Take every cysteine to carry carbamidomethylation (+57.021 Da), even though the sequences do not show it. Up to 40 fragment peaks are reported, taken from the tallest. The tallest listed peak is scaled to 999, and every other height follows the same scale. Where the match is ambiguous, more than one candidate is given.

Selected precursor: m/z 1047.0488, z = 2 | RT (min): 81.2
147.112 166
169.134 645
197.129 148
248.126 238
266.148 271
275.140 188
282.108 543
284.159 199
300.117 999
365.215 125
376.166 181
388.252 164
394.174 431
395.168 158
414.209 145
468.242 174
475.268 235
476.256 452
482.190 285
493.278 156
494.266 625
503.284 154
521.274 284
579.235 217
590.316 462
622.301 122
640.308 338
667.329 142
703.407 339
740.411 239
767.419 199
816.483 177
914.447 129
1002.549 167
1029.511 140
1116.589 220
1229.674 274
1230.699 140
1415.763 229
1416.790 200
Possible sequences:
* (-17.03)-QAPSDPVSVLNWLLSDLQK (0.99)
Molecular formula: C95H149N23O30 | Monoisotopic mass: 2092.0841 Da | Explained intensity: 47% | Cleavages seen: 12 of 18 | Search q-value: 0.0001 | From protein: A-kinase anchor protein 4 (AKAP4, Q5JQC9) | Position in protein: 102-120 | Precursor neutral mass: 2092.083 Da
Ion assignments: 300.117 [PSD internal], 282.108 [PSD-H2O internal], 590.316 [y5], 703.407 [y6], 482.190 [b5], 1229.674 [y10], 266.148 [PVS-H2O internal], 1415.763 [y12], 1116.589 [y9], 579.235 [b6], 284.159 [PVS internal], 816.483 [y7], 1002.549 [y8], 147.112 [y1], 388.252 [y3], 503.284 [y4], 414.209 [LNW internal]

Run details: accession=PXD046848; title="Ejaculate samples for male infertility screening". This sample is of Homo sapiens origin. Experimental condition: material: seminal plasma; clinical group: healthy normozoospermic fertile. Digestion: trypsin. For these measurements the instrument was Q Exactive HF.